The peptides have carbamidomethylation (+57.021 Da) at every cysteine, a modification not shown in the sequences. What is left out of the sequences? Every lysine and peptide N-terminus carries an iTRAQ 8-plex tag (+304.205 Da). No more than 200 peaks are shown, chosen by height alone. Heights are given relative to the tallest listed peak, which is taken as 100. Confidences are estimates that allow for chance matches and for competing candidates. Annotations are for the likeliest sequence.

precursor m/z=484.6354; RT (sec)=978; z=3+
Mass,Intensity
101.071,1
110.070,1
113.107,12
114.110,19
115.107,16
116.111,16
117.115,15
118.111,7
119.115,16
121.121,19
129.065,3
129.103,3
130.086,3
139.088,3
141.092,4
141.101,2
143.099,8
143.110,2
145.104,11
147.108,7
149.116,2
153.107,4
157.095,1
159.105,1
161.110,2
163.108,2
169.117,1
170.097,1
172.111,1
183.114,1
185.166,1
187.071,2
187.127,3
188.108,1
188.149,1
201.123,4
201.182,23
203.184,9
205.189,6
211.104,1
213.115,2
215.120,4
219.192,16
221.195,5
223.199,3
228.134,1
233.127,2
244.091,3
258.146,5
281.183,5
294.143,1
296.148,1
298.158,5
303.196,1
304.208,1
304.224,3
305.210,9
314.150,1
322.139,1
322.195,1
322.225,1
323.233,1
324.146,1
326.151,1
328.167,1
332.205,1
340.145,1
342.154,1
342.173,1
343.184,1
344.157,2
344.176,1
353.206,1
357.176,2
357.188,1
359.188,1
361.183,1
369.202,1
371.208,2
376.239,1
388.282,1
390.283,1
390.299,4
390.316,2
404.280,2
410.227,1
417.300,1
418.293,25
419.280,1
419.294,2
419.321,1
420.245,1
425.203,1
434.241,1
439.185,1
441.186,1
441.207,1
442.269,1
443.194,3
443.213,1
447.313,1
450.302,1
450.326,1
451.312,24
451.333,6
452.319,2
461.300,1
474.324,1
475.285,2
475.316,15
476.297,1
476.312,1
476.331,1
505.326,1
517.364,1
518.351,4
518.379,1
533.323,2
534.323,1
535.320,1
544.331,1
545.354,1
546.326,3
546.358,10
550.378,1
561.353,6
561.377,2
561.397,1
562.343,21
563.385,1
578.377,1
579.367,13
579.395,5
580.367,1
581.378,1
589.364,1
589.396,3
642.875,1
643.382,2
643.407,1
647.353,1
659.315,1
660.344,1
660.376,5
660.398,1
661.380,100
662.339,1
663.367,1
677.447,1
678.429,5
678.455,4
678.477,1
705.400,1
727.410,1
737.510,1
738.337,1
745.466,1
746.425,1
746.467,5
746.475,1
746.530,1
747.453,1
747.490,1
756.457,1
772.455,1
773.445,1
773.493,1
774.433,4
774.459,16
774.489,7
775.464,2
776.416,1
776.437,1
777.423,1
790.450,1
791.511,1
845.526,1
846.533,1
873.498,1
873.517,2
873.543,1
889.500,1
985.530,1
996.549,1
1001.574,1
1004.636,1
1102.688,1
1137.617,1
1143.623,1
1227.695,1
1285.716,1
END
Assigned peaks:
101.071	imm(Q)
113.107	reporter
114.110	reporter
115.107	reporter
116.111	reporter
117.115	reporter
118.111	reporter
119.115	reporter
121.121	reporter
129.065	int(GA)
187.071	int(AD)
228.134	int(VQ)
244.091	int(GAD)
305.210	tag ion
357.176	int(GADI)
390.299	a1
418.293	b1
419.294	b1 isotope
447.313	a2
451.312	y1
452.319	y1 isotope
475.316	b2
476.312	b2 isotope
518.351	a3
546.358	b3
562.343	y2-NH3
579.367	y2
580.367	y2 isotope
581.378	y2 2nd isotope
643.382	b4-H2O
661.380	b4
678.455	y3
746.467	a5
756.457	b5-H2O
774.459	b5
774.489	y4-NH3
775.464	b5 isotope
791.511	y4
845.526	a6
846.533	a6 isotope
873.543	b6
889.500	y5-NH3
1001.574	b7
Peptide: LGADIVQK (0.99)
Monoisotopic mass: 1450.8969 Da
Precursor mass error: -8.6 ppm
Matched intensity: 59%
Bond coverage: 7 of 7
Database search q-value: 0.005
Neutral mass: 1450.884 Da
Order not shown by the fragments: none

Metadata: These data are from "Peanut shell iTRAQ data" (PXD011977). The material is from Arachis hypogaea. The sample: run type: fraction series; material: shell; extract: high-pH reversed-phase peptide fraction; itraq channels: mixed treatment conditions. The protease here was trypsin. Note that the instrument was TripleTOF 5600.